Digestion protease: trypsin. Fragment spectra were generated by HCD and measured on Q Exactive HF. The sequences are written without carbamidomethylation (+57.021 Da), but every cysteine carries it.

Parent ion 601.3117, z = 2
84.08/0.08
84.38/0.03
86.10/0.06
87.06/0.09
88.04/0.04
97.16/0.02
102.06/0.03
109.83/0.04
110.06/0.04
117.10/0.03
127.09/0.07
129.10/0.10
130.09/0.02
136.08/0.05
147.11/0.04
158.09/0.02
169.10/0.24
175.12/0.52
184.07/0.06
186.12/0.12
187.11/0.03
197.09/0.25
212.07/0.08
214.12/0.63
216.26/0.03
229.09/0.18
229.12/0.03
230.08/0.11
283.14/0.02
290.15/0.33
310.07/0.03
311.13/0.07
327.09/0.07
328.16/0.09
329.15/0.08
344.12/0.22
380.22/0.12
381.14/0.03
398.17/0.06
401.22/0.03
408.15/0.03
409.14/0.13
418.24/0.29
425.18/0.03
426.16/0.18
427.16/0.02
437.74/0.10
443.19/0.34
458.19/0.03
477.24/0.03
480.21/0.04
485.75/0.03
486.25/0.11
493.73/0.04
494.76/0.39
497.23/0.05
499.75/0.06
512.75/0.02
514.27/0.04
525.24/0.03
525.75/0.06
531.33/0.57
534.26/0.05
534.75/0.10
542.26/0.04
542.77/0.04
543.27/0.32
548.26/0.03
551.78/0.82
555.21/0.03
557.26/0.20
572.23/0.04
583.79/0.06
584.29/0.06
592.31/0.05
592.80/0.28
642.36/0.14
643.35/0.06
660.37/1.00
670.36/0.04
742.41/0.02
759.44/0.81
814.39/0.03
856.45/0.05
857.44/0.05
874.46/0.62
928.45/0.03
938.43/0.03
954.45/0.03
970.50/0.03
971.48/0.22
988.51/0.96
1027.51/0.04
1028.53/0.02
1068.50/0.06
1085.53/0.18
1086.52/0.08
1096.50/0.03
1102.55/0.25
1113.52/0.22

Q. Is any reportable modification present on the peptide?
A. Negative.

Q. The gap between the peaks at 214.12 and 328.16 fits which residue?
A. Gap of 114.04 observed, consistent with residue mass 114.04 for asparagine (N).

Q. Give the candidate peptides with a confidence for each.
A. VNNDVELKDR
ID confidence: firm

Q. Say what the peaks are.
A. immonium K-NH3 at 84.08, immonium L/I at 86.10, immonium N at 87.06, immonium D at 88.04, immonium E at 102.06, y1-NH3 at 158.09, y1 at 175.12, a2 at 186.12, b2-NH3 at 197.09, b2 at 214.12, NN internal at 229.09, VE internal at 229.12, ND internal at 230.08, y2 at 290.15, b3-NH3 at 311.13, b3 at 328.16, NDV internal at 329.15, NND internal at 344.12, y6 2+ at 380.22, y3-NH3 at 401.22, y3 at 418.24, b4-H2O at 425.18, b4-NH3 at 426.16, y7 2+ at 437.74, b4 at 443.19, NDVE internal at 458.19, y8-H2O 2+ at 485.75, y8-NH3 2+ at 486.25, y8 2+ at 494.76, y4 at 531.33, b5 at 542.26, y9-H2O 2+ at 542.77, y9-NH3 2+ at 543.27, y9 2+ at 551.78, precursor-H2O 2+ at 592.31, precursor-NH3 2+ at 592.80, y5-H2O at 642.36, y5 at 660.37, y6-NH3 at 742.41, y6 at 759.44, y7-H2O at 856.45, y7-NH3 at 857.44, y7 at 874.46, y8-H2O at 970.50, y8-NH3 at 971.48, y8 at 988.51, b9 at 1027.51, y9-NH3 at 1085.53, y9 at 1102.55